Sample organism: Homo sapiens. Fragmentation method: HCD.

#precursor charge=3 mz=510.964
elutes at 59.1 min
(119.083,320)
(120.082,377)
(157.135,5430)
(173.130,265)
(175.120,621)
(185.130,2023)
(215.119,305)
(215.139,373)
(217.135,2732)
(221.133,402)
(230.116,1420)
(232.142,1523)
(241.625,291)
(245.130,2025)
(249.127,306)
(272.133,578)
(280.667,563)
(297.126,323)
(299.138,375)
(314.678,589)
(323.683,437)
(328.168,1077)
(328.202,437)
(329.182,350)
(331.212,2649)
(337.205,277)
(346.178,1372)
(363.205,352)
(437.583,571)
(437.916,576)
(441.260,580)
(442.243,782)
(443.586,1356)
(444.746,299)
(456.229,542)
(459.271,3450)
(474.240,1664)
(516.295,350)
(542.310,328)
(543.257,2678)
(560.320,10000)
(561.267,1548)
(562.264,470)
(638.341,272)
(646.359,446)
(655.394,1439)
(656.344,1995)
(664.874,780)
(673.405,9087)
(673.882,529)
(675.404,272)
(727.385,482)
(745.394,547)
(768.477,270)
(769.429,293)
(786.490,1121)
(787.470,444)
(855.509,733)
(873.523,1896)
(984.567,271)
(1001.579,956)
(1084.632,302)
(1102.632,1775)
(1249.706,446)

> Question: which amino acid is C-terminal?
Arginine (R)

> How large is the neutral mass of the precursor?
1529.870 Da; that is (m/z − 1.00728) times 3.

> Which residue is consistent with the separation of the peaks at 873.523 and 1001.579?
The interval measures 128.056 and matches glutamine (Q), residue mass 128.059.

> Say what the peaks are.
imm F = 120.082, a2 = 157.135, y1 = 175.120, b2 = 185.130, int. LT = 215.139, int. PF-28 = 217.135, int. TQ = 230.116, y2 = 232.142, int. PF = 245.130, int. FT = 249.127, int. PFT-18 = 328.168, y6-18^2 = 328.202, int. QSI = 329.182, y3 = 331.212, y6^2 = 337.205, int. PFT = 346.178, y4-18 = 441.260, y4-17 = 442.243, y4 = 459.271, int. PFTQ = 474.240, y5-18 = 542.310, y5 = 560.320, int. PFTQS = 561.267, y6-18 = 655.394, y12-18^2 = 664.874, y6 = 673.405, y12^2 = 673.882, b7-18 = 727.385, b7 = 745.394, y7-18 = 768.477, y7 = 786.490, y8-18 = 855.509, y8 = 873.523, y9 = 1001.579, y10 = 1102.632, y11 = 1249.706

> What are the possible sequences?
ALPFTQSILTQVGR
Probability: 0.99
Runners-up: none in contention